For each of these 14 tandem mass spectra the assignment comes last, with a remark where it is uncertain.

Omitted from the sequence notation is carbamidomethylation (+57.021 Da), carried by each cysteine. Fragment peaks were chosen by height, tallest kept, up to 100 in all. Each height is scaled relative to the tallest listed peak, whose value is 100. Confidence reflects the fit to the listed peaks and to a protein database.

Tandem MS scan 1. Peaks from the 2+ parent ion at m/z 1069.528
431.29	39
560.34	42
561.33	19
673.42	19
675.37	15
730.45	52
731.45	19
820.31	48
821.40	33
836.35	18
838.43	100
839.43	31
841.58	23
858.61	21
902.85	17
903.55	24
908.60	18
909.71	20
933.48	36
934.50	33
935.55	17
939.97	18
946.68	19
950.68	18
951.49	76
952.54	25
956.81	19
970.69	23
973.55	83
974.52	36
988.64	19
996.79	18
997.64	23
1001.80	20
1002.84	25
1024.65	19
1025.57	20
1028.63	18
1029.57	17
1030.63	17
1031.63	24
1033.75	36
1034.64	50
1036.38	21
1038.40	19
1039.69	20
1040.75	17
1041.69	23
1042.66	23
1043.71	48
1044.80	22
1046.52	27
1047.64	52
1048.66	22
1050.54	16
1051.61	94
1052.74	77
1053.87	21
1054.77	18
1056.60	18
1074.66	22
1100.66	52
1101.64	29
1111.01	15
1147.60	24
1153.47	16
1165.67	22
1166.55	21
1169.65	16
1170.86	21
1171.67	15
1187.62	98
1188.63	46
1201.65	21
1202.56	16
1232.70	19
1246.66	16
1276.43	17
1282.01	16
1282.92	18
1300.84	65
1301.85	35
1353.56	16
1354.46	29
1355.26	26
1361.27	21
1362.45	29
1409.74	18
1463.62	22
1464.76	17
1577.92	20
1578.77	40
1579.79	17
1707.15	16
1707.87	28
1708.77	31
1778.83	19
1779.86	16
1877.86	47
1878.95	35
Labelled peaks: 838.43 [b6]; 1187.62 [y11]; 973.55 [y9]; 951.49 [b7]; 1300.84 [y12]; 730.45 [y7]; 820.31 [b6-H2O]; 1877.86 [b16]; 1188.63 [y11 M+1]; 560.34 [y5]; 1578.77 [b13]; 431.29 [y4]; 974.52 [y9 M+1]; 933.48 [b7-H2O]; 1301.85 [y12 M+1]; 1878.95 [b16 M+1]; 839.43 [b6 M+1]; 1708.77 [b14 M+1]; 1707.87 [b14]; 1046.52 [b8-H2O]; 952.54 [b7 M+1]; 1147.60 [b9-H2O]; 1165.67 [b9]; 1074.66 [y10]; 858.61 [y8]; 1166.55 [b9 M+1]; 1577.92 [y14]; 561.33 [b4]; 1778.83 [b15]; 731.45 [y7 M+1]; 673.42 [y6]; 1056.60 [y10-H2O]; 1579.79 [b13 M+1]; 1169.65 [y11-H2O]; 1779.86 [b15 M+1]; 675.37 [b5]
Assignment: (+42.01)-EFLENYLLTDQGLEAVNK
P(correct): 0.80
Other candidates: anything else (confidence 0.20)

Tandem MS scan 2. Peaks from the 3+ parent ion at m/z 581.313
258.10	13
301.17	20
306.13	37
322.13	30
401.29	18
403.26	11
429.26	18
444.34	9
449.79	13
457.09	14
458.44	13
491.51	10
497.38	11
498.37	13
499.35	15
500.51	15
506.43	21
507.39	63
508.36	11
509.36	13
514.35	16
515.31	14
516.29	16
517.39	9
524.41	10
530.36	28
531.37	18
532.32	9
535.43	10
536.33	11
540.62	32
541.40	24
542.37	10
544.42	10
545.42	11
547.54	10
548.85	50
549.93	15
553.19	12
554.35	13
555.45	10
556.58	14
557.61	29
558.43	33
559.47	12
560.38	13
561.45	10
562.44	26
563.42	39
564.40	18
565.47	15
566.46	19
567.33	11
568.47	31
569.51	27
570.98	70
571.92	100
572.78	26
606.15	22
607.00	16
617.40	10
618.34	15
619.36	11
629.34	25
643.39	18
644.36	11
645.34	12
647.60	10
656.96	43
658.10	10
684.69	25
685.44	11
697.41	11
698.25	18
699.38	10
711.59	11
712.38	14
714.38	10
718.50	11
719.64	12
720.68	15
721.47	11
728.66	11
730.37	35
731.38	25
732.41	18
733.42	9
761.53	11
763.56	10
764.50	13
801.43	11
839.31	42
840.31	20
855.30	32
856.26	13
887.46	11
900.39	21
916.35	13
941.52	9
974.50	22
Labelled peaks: 656.96 [b13++]; 730.37 [b7]; 530.36 [y5]; 629.34 [b6]; 506.43 [y10++]; 301.17 [y3]; 429.26 [y4]; 401.29 [y8++]; 643.39 [y6]; 516.29 [b5]; 514.35 [b10++]; 801.43 [y8]; 714.38 [y7]
Assignment: NGLACITPISALTQPGK via the M+1 peak
P(correct): 0.99
Matched intensity: 15% | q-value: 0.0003

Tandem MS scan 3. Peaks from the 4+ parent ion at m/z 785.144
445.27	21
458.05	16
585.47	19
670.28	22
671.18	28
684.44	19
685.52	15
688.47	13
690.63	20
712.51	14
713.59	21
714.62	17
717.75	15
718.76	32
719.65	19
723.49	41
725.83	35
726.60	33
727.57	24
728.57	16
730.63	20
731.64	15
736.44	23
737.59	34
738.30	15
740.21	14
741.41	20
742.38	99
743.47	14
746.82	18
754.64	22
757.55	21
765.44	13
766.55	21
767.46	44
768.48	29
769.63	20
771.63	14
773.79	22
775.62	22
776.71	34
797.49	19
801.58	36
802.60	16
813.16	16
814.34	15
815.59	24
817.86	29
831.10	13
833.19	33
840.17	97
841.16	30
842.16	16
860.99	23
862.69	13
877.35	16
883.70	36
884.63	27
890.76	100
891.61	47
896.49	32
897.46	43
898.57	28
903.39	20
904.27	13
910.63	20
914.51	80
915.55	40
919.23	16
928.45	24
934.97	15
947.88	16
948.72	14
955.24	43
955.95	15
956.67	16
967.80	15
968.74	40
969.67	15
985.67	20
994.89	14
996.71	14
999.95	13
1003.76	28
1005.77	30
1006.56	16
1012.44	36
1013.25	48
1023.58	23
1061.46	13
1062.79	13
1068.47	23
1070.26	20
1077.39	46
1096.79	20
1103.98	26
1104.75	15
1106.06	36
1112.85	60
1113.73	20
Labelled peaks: 890.76 [y16++]; 742.38 [y20+++]; 840.17 [y15++]; 914.51 [b8]; 1112.85 [y20++]; 955.24 [y17++]; 915.55 [b8 M+1]; 1012.44 [y18++]; 801.58 [b7]; 718.76 [y19+++]; 1023.58 [y9]; 802.60 [b7 M+1]
Assignment: SETIEQLIAEDETLDANELGE(+14.02)ILHAIEK
P(correct): 0.15
Other candidates: SETIEQLIAEDETLDANELGEILHAIE(+14.02)K (confidence 0.15); anything else (confidence 0.70)
The fragments leave the site open.

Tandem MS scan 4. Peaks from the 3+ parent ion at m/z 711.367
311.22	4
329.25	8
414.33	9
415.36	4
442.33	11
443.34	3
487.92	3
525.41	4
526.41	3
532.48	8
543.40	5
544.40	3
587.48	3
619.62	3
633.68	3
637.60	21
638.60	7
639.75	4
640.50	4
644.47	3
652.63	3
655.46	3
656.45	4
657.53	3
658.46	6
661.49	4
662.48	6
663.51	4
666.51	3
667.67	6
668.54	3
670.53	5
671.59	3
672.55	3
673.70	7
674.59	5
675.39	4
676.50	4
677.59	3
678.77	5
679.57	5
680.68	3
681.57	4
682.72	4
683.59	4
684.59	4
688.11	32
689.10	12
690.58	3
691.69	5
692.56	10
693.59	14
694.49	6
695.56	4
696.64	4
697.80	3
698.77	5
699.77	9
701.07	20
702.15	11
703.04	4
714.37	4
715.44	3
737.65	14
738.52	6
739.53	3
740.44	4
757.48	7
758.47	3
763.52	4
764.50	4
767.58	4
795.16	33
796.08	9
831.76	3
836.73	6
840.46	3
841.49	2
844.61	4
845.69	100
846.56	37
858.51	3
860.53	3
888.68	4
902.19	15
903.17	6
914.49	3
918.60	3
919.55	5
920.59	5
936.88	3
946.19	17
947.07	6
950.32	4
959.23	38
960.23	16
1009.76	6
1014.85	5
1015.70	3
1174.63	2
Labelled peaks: 845.69 [y15++]; 959.23 [y17++]; 795.16 [y14++]; 688.11 [y12++]; 637.60 [y11++]; 701.07 [b13-H2O++]; 442.33 [b4]; 414.33 [a4]; 757.48 [b7]; 658.46 [b6]; 543.40 [b5]; 714.37 [y6]; 758.47 [b7 M+1]; 858.51 [b8]; 443.34 [b4 M+1]
Assignment: ITNITDVTPNPHN(+0.98)GCRPPK
P(correct): 0.80
Other candidates: ITNITDVTPNPHNGCRPPK via the M+1 peak (confidence 0.10)
Either deamidation, or the instrument picked a heavier isotope.

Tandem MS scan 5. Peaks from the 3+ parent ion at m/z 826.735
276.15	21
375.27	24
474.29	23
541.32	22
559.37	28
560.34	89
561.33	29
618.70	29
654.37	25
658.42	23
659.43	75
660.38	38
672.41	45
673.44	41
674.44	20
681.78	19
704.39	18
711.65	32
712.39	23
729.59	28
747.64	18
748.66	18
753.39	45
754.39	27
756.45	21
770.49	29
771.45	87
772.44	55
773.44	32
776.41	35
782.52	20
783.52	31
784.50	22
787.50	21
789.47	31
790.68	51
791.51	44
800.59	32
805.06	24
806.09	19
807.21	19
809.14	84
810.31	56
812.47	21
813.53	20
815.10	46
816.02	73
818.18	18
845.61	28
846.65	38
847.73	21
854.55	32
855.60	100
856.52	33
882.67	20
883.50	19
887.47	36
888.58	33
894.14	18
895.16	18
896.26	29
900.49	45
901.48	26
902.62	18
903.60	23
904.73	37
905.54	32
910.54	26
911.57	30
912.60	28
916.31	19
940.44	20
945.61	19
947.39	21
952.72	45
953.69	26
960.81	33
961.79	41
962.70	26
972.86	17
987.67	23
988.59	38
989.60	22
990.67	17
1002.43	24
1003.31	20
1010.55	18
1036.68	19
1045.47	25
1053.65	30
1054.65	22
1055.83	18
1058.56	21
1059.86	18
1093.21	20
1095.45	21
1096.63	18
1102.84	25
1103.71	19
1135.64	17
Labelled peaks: 771.45 [b8]; 772.44 [b8 M+1]; 900.49 [b9]; 672.41 [b7]; 660.38 [y6]; 887.47 [y8]; 960.81 [y18++]; 854.55 [y16++]; 773.44 [y7]; 1053.65 [y20++]; 561.33 [y5]; 559.37 [b6]; 901.48 [b9 M+1]; 654.37 [b7-H2O]; 1002.43 [y9]; 375.27 [y3]; 541.32 [b6-H2O]; 1058.56 [b11]; 756.45 [y7-NH3]; 276.15 [y2]; 1003.31 [y9 M+1]
Assignment: VDTGSVLVESAGETMN(+0.98)NIVDAVTR
P(correct): 0.70
Other candidates: VDTGSVLVESAGETMNN(+0.98)IVDAVTR (confidence 0.25)
The fragments leave the site open.

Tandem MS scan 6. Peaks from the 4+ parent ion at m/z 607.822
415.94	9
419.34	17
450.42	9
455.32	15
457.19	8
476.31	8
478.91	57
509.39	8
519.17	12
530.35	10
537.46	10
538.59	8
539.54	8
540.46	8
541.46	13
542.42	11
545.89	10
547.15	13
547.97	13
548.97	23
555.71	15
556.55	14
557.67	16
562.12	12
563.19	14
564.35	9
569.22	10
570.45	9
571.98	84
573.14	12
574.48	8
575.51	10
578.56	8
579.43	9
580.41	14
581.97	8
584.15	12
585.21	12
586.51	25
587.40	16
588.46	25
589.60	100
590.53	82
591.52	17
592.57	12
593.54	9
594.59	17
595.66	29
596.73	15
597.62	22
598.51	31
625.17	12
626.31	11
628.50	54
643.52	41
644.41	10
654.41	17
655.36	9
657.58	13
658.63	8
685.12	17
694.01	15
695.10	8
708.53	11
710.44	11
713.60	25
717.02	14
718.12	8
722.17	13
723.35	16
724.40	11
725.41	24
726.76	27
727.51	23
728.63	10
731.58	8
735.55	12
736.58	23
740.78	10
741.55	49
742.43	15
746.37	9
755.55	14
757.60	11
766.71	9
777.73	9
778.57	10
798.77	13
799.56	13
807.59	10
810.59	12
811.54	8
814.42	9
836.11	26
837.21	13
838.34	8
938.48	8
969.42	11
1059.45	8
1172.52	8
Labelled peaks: 571.98 [y10++]; 478.91 [y9++]; 628.50 [y11++]; 643.52 [b12++ or b6]; 713.60 [y13++ or y6]; 736.58 [b13++]; 685.12 [y12++]; 1172.52 [b11]; 1059.45 [b10]; 476.31 [y13+++]
Assignment: FTPPTVTEEGIIWGEGVRPVSR via the M+1 peak
P(correct): 0.99
Matched intensity: 19% | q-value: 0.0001

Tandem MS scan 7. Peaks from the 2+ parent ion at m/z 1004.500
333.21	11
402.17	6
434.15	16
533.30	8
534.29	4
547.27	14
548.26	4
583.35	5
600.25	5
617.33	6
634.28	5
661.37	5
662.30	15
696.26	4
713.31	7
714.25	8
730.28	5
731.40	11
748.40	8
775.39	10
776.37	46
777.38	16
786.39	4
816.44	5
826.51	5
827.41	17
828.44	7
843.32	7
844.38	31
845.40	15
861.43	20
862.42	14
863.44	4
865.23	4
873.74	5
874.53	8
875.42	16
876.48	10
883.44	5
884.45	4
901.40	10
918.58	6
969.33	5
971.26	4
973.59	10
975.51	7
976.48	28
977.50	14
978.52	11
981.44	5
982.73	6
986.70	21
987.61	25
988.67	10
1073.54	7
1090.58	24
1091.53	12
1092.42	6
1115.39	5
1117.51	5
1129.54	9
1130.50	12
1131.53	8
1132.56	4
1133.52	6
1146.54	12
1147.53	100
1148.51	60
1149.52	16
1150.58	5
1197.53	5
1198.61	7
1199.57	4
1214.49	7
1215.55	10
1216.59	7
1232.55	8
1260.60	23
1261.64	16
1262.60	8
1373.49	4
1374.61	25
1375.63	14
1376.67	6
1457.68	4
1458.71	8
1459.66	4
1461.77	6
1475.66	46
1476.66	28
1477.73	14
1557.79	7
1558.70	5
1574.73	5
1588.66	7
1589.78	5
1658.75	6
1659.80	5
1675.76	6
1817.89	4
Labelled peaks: 1147.53 [y11]; 1148.51 [y11 M+1]; 1475.66 [y14]; 776.37 [y7]; 844.38 [b8-NH3]; 976.48 [y9]; 1476.66 [y14 M+1]; 1374.61 [y13]; 1090.58 [y10]; 1260.60 [y12]; 861.43 [b8]; 777.38 [y7 M+1]; 434.15 [y4]; 875.42 [y8]; 1261.64 [y12 M+1]; 845.40 [b8-NH3 M+1]; 662.30 [y6]; 547.27 [y5]; 977.50 [y9 M+1]; 862.42 [b8 M+1]; 1375.63 [y13 M+1]; 1130.50 [y11-NH3]; 1091.53 [y10 M+1]; 731.40 [b7-NH3]; 333.21 [y3]; 1215.55 [b12-NH3]; 901.40 [b9-NH3]; 876.48 [y8 M+1]; 1129.54 [y11-H2O]; 1131.53 [y11-NH3 M+1]; 533.30 [b5]; 1458.71 [y14-NH3]; 748.40 [b7]; 1232.55 [b12]; 1557.79 [b15-NH3]; 843.32 [b8-H2O]; 1216.59 [b12-NH3 M+1]; 1214.49 [b12-H2O]; 1073.54 [y10-NH3]; 1658.75 [b16-NH3]; 1133.52 [b11]; 617.33 [b6-NH3]; 402.17 [b4-H2O]; 1461.77 [b14]; 1675.76 [b16]; 1574.73 [b15]; 1558.70 [b15-NH3 M+1]; 730.28 [b7-H2O]; 634.28 [b6]; 1459.66 [y14-NH3 M+1]; 548.26 [y5 M+1]; 1457.68 [y14-H2O]
Assignment: FNSAITNLGNTVNN(+0.98)LTSAR
P(correct): 0.70
Other candidates: FNSAITNLGNTVN(+0.98)NLTSAR (confidence 0.30)
The fragments leave the site open.

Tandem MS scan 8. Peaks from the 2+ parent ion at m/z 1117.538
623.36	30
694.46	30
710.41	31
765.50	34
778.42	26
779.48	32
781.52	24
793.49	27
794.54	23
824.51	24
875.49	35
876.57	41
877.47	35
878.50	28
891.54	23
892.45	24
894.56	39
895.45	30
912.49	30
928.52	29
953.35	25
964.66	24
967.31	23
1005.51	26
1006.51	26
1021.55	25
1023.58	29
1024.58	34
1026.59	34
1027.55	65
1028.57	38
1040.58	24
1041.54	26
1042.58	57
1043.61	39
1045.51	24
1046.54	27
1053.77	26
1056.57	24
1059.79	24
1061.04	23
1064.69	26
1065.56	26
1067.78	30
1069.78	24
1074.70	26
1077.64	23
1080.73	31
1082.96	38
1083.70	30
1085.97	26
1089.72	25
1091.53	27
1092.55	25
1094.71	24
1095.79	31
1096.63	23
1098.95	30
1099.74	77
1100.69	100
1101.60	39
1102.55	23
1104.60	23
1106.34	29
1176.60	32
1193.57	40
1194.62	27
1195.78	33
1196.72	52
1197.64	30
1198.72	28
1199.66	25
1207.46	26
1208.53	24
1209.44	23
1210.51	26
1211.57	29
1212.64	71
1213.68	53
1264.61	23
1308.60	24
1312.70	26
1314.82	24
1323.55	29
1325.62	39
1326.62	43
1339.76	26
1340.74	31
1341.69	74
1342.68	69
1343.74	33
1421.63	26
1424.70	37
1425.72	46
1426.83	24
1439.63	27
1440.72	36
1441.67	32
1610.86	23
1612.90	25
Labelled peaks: none
Assignment: unknown

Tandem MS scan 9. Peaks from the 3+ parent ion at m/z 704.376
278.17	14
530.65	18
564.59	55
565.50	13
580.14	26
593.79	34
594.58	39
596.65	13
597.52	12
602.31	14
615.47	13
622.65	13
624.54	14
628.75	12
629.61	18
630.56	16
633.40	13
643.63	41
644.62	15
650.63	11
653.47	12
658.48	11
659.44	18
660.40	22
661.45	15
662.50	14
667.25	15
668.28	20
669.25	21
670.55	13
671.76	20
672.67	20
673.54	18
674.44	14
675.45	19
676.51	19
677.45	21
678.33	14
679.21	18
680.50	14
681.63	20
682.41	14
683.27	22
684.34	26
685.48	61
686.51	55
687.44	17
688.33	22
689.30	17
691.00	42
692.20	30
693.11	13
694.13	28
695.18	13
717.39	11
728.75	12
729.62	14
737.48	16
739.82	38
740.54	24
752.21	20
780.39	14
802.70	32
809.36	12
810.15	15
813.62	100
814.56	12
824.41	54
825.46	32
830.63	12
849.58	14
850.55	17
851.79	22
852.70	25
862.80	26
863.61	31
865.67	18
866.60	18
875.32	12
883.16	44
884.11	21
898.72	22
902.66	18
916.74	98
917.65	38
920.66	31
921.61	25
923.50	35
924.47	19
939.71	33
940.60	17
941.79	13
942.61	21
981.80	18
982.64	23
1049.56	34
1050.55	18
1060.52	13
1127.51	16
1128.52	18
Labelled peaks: 916.74 [b18++]; 824.41 [y7]; 643.63 [b13++]; 923.50 [y8]; 1049.56 [b11]; 593.79 [b12++]; 802.70 [b16++]; 825.46 [y7 M+1]; 920.66 [y18++]; 924.47 [y8 M+1]; 1050.55 [b11 M+1]; 850.55 [b8]; 737.48 [b7]; 278.17 [y2]; 1060.52 [y9]; 653.47 [y5]
Assignment: LRPGAELLAGAHVGNFVEMK via the M+2 peak
P(correct): 0.99
Matched intensity: 22% | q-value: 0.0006

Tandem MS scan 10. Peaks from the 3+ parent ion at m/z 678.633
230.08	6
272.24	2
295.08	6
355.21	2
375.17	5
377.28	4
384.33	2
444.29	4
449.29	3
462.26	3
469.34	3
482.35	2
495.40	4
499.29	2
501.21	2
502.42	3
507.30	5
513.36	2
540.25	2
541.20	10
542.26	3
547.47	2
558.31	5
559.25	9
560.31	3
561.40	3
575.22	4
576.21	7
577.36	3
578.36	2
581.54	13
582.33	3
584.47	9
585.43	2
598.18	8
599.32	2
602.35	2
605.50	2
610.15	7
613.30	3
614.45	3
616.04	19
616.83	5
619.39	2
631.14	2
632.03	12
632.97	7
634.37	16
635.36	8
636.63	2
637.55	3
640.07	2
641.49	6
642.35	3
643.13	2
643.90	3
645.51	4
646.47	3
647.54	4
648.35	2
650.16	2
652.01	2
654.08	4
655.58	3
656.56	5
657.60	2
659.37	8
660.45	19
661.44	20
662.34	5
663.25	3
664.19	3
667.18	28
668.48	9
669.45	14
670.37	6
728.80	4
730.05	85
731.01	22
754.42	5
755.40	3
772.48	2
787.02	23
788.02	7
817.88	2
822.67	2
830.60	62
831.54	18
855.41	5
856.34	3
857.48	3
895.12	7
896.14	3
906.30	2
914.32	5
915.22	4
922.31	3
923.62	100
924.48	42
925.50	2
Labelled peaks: 923.62 [y17++]; 730.05 [y13++]; 830.60 [y15++]; 787.02 [y14++]; 616.04 [y17+++]; 581.54 [y10++]; 632.03 [y11++]; 559.25 [b6-NH3]; 576.21 [b6]; 375.17 [b4]; 462.26 [b5]; 577.36 [b6 M+1]; 560.31 [b6-NH3 M+1]; 613.30 [y5]; 272.24 [y2]
Assignment: GMGESNPVTGN(+0.98)TCDNVKPR
P(correct): 0.60
Other candidates: GMGESNPVTGNTCDN(+0.98)VKPR (confidence 0.30)
The fragments leave the site open.

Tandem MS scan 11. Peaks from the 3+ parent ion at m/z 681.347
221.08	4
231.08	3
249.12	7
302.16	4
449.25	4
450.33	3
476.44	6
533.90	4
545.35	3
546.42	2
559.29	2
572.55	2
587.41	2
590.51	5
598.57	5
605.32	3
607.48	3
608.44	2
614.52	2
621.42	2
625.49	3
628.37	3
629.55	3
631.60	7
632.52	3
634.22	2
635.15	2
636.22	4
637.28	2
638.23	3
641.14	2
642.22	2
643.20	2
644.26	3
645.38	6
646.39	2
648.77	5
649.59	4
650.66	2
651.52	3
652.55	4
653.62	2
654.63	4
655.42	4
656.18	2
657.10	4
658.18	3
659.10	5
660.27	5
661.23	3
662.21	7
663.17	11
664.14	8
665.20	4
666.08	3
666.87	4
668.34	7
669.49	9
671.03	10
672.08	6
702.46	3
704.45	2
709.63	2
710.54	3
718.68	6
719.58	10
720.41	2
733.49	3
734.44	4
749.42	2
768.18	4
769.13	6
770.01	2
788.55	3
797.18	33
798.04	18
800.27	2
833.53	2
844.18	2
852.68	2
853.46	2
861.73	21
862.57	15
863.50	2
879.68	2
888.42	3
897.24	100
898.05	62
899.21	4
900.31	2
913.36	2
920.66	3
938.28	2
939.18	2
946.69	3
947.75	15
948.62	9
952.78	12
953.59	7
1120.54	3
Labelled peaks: 897.24 [y16++]; 797.18 [y14++ or b14-H2O++]; 861.73 [y15++]; 719.58 [y12++]; 249.12 [b2]; 734.44 [b7]; 449.25 [b4]; 545.35 [y5]; 605.32 [b6]
Assignment: FTAEGVQ(+0.98)EIDYKDIATLK
P(correct): 0.85
Other candidates: FTAEGVQEIDYKDIATLK via the M+1 peak (confidence 0.05)
Either deamidation, or the instrument picked a heavier isotope.
Matched intensity: 29% | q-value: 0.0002

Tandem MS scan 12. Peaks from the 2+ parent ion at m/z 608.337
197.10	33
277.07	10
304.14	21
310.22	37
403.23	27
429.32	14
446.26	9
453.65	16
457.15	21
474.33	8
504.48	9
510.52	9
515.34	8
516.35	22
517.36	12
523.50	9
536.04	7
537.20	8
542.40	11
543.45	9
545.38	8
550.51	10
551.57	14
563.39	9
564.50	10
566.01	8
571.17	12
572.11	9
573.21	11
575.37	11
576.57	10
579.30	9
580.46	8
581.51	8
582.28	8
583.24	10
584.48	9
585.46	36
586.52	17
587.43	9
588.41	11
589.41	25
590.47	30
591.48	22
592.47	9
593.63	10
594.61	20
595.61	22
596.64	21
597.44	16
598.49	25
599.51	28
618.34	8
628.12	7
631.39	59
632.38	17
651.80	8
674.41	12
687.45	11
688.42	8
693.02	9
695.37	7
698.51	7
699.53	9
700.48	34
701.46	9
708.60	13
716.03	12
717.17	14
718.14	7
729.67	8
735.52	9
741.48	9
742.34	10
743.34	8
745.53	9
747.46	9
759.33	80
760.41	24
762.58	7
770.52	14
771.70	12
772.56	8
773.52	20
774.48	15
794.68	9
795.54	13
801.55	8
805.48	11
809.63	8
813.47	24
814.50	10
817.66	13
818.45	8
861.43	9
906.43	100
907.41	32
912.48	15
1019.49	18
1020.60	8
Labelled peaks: 906.43 [y7]; 759.33 [y6]; 631.39 [y5]; 310.22 [b3]; 585.46 [b5]; 700.48 [b6]; 197.10 [b2]; 907.41 [y7 M+1]; 599.51 [precursor-H2O++]; 403.23 [y3]; 813.47 [b7]; 760.41 [y6 M+1]; 516.35 [y4]; 304.14 [y2]; 1019.49 [y8]; 586.52 [b5 M+1]; 632.38 [y5 M+1]; 912.48 [b8]; 429.32 [a4]; 742.34 [y6-NH3]; 814.50 [b7 M+1]; 701.46 [b6 M+1]; 1020.60 [y8 M+1]
Assignment: (+26.02)-IGIFQDLVER
P(correct): 0.90
Matched intensity: 44% | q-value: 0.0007

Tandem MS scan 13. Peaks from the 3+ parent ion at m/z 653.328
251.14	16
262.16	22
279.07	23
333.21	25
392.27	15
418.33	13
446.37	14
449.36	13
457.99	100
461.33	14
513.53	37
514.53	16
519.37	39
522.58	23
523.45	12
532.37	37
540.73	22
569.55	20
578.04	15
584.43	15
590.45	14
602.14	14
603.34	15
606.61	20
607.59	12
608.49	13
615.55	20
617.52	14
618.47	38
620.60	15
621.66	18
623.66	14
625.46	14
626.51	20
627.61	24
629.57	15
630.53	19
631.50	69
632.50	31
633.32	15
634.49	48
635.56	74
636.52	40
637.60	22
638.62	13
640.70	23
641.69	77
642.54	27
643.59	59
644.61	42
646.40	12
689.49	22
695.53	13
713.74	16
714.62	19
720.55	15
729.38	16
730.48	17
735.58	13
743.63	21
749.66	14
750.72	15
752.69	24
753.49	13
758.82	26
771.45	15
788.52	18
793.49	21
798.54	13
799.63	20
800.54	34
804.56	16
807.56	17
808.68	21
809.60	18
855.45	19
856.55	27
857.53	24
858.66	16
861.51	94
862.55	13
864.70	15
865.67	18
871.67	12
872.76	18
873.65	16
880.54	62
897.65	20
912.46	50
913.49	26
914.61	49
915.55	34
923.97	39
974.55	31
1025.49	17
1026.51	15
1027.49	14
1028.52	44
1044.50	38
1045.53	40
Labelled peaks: 457.99 [y9++]; 631.50 [y6]; 914.61 [y9]; 1044.50 [b9]; 532.37 [y5]; 915.55 [y9 M+1]; 632.50 [y6 M+1]; 752.69 [y14++]; 522.58 [y10++]; 615.55 [y12++]; 730.48 [y7]; 729.38 [b6]; 749.66 [b14++]; 461.33 [y4]; 695.53 [y13++]
Assignment: Q(+0.98)IVLNCGEEPSVVANTVK
P(correct): 0.55
Other candidates: QIVLN(+0.98)CGEEPSVVANTVK (confidence 0.40)
The fragments leave the site open.

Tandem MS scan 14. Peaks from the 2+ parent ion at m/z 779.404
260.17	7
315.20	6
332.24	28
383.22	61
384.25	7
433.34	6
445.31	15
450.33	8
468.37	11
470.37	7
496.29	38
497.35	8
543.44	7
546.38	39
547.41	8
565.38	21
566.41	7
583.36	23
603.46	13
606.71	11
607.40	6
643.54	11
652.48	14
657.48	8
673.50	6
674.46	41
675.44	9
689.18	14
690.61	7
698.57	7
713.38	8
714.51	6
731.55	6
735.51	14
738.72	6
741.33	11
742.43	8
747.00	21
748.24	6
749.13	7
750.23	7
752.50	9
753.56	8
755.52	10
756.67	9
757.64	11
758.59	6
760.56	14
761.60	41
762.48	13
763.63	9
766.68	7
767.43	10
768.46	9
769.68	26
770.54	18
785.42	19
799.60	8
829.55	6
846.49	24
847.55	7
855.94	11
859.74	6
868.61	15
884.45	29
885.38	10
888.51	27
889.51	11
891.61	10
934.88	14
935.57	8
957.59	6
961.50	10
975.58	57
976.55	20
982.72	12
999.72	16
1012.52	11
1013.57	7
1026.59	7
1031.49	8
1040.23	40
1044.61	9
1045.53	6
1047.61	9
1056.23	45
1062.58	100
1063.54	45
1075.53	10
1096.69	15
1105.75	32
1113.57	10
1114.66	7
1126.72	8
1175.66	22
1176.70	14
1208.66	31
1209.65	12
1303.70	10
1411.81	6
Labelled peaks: 1062.58 [y10]; 383.22 [b3]; 975.58 [y9]; 1063.54 [y10 M+1]; 674.46 [y6]; 546.38 [y5]; 496.29 [b4]; 1208.66 [b11-H2O]; 884.45 [b8]; 332.24 [y3]; 888.51 [y8]; 583.36 [b5]; 1175.66 [y11]; 565.38 [b5-H2O]; 976.55 [y9 M+1]; 785.42 [b7]; 445.31 [y4]; 652.48 [y12++ or b6-H2O]; 1176.70 [y11 M+1]; 468.37 [a4]; 889.51 [y8 M+1]; 1012.52 [b9]; 755.52 [y7-H2O]; 767.43 [b7-H2O]; 1113.57 [b10]; 1303.70 [y12]; 885.38 [b8 M+1]; 1044.61 [y10-H2O]; 675.44 [y6 M+1]; 497.35 [b4 M+1]; 547.41 [y5 M+1]; 657.48 [y6-NH3]; 384.25 [b3 M+1]; 1013.57 [b9 M+1]; 1114.66 [b10 M+1]; 1411.81 [b13]; 315.20 [y3-NH3]; 957.59 [y9-H2O]
Assignment: (+26.02)-IDQLSSDVQTLNAK
P(correct): 0.85
Other candidates: anything else (confidence 0.15)
Matched intensity: 52% | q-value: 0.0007

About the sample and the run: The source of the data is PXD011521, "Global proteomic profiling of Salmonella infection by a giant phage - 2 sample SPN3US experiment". The digesting enzyme was trypsin. The spectra were recorded on LTQ Orbitrap Velos. MS2 resolution: low (0.5 m/z tolerance).